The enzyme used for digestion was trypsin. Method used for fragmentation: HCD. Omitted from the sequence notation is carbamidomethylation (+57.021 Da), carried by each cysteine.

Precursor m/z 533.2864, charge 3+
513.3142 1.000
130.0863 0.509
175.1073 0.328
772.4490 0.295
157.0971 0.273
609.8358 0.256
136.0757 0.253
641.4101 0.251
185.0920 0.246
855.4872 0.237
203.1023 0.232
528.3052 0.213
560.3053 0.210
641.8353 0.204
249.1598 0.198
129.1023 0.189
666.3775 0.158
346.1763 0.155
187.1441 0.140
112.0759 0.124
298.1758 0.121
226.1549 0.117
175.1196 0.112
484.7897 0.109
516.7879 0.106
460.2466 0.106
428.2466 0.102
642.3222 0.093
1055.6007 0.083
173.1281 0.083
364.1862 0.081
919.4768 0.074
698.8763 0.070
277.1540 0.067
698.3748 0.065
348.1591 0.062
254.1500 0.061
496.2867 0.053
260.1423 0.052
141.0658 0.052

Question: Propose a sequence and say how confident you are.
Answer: {"TTLYSLM[Oxidation]MKPIQR": "95%"}

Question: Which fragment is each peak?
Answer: 136.0757: Imm-Y, 175.1073: a2, 175.1196: y1, 185.0920: b2-H2O, 203.1023: b2, 226.1549: internal KP, 249.1598: internal LY-CO, 260.1423: internal MK, 277.1540: internal LY, 298.1758: b3-H2O, 346.1763: internal LYS-H2O, 348.1591: internal SLM[Oxidation], 364.1862: internal LYS, 428.2466: y7-CH4SO²⁺, 460.2466: y7²⁺, 484.7897: y8-CH4SO²⁺, 496.2867: y4-NH3, 513.3142: y4, 516.7879: y8²⁺, 528.3052: y9-CH4SO²⁺, 560.3053: y9²⁺, 609.8358: y10-CH4SO²⁺, 641.4101: y5, 641.8353: y10²⁺, 666.3775: y11-CH4SO²⁺, 698.3748: y11²⁺, 698.8763: y11²⁺ 13C, 772.4490: y6, 855.4872: y7-CH4SO, 919.4768: y7, 1055.6007: y9-CH4SO

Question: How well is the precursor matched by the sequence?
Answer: We calculate m/z 533.2862, so the error is +0.4 ppm.